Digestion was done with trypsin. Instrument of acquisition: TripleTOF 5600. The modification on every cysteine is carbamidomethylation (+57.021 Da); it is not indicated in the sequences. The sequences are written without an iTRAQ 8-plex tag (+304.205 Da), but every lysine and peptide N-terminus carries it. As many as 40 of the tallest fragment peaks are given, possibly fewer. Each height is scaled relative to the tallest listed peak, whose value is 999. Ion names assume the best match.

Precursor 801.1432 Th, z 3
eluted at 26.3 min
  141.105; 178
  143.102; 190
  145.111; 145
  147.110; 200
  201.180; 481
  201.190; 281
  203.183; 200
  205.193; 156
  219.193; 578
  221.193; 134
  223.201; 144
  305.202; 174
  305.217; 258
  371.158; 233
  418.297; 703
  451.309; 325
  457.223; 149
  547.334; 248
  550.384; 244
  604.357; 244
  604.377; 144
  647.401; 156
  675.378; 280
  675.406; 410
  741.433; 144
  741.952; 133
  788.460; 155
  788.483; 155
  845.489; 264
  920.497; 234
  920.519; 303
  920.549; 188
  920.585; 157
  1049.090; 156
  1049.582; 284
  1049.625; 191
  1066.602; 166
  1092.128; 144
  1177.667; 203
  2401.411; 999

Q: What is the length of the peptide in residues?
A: 15 residues in total.

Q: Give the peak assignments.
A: y2 = 550.384, y6 = 920.549, b1 = 418.297, b2 = 547.334, b3 = 604.357, b4 = 675.406, b5 = 788.483, b6 = 845.489, b8 = 1049.582, y3-H2O = 647.401, prec = 2401.411

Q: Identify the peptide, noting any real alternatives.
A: IEGAIGFGKPSADVK
Confidence in the match: 99%

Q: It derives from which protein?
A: Water stress and hypersensitive response domain-containing protein (Ahy_A07g031510, A0A445C427), residues 47 to 61 (not unique: other genes encoding it, 1).

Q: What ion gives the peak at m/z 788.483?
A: At m/z 788.483: b5, corresponding to the first 5 residues (IEGAI), charge 1+.

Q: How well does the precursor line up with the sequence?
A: Calculated m/z: 801.1454; error: -2.8 ppm.

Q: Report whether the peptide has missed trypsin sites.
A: Zero.